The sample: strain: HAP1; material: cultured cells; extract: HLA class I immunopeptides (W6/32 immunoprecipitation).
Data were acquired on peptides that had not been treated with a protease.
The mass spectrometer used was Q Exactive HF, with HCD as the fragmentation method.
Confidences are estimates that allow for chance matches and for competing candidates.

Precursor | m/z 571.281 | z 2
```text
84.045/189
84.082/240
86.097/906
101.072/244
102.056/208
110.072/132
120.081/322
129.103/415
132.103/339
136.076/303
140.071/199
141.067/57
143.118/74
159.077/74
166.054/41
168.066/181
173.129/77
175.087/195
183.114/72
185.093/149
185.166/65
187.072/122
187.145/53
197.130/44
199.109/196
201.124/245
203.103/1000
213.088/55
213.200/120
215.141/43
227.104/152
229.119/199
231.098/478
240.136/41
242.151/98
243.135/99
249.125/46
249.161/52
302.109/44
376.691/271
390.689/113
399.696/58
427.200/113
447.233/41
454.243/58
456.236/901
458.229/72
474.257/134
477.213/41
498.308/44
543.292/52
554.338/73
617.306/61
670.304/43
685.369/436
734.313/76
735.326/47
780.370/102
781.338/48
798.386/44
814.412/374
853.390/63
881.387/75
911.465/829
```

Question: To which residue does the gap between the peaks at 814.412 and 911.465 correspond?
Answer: The spacing comes out at 97.053. That corresponds to proline (P), residue mass 97.053.

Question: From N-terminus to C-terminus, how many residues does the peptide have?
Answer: Residues: 9.

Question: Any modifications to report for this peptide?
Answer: No reportable modification.

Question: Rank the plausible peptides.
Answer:
1. TEPEARYYL [confident, 99%]

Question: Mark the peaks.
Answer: a2 at 203.103, imm L/I at 86.097, y7²⁺ at 456.236, y7 at 911.465, b2 at 231.098, y5 at 685.369, y6 at 814.412, y1 at 132.103, imm Y at 136.076, imm E at 102.056, internal EP-CO at 199.109, imm E-H2O at 84.045, internal EP at 227.104, internal PEARYY at 780.370, y3 at 458.229, internal PEARY at 617.306, internal PEAR at 454.243, b2-H2O at 213.088, y7-H2O²⁺ at 447.233

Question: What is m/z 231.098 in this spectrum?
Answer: The ion observed at m/z 231.098 is b2. It represents the first 2 residues (TE), charge 1+.

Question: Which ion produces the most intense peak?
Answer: The annotation at m/z 203.103 is a2, which stands for the first 2 residues (TE), charge 1+, minus CO.

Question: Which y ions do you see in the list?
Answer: y1, y3, y5, y6 and y7.

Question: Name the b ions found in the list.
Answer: b2.